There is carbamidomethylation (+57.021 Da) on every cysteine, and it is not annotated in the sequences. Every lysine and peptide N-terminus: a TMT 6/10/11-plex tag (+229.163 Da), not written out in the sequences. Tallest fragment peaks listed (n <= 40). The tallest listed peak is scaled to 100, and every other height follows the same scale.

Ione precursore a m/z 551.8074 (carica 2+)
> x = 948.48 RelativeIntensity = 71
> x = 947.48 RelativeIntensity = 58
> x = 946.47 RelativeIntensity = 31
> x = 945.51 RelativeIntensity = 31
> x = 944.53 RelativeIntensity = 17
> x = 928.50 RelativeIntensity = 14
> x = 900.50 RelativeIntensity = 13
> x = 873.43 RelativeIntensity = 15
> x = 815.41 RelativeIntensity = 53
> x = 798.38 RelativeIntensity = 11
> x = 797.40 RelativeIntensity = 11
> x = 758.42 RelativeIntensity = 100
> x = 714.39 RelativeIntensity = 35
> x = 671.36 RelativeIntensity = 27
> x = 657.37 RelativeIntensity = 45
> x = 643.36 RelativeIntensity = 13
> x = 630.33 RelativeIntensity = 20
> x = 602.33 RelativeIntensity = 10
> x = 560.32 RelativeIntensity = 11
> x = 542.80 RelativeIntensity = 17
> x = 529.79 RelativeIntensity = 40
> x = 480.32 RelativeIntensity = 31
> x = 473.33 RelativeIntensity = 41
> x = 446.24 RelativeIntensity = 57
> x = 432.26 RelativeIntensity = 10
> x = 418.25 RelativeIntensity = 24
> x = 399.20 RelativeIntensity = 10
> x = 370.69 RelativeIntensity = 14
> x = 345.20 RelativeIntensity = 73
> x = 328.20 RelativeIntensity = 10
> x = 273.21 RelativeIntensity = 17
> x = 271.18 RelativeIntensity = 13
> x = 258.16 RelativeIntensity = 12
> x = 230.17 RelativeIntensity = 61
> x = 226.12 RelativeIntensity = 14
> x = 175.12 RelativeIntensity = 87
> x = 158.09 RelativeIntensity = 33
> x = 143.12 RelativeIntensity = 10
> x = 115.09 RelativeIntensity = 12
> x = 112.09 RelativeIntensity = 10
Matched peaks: 175.12 = y1, 432.26 = y4, 657.37 = y6, 758.42 = y7, 345.20 = b1, 446.24 = b2, 671.36 = b4, 815.41 = b6, 928.50 = b7, 158.09 = y1-NH3, 271.18 = y2-NH3, 328.20 = y3-NH3, 797.40 = b6-H2O, 798.38 = b6-NH3, 418.25 = a2, 643.36 = a4, 900.50 = a7, 542.80 = p-H2O++, 226.12 = int PQ, 112.09 = R-NH3 immonium, 230.17 = tag ion
Candidate sequences:
1. DTPQSGLR | 99%
Formula: C43[13C]4H80N13[15N]O16 | Intensity explained: 59% | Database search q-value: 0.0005

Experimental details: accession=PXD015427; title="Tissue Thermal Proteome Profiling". organism=Rattus norvegicus. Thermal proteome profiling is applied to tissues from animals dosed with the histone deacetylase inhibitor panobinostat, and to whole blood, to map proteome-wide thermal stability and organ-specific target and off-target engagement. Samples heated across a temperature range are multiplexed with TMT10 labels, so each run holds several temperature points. Protease for the digest: trypsin. Fragmentation: HCD; instrument: Q Exactive.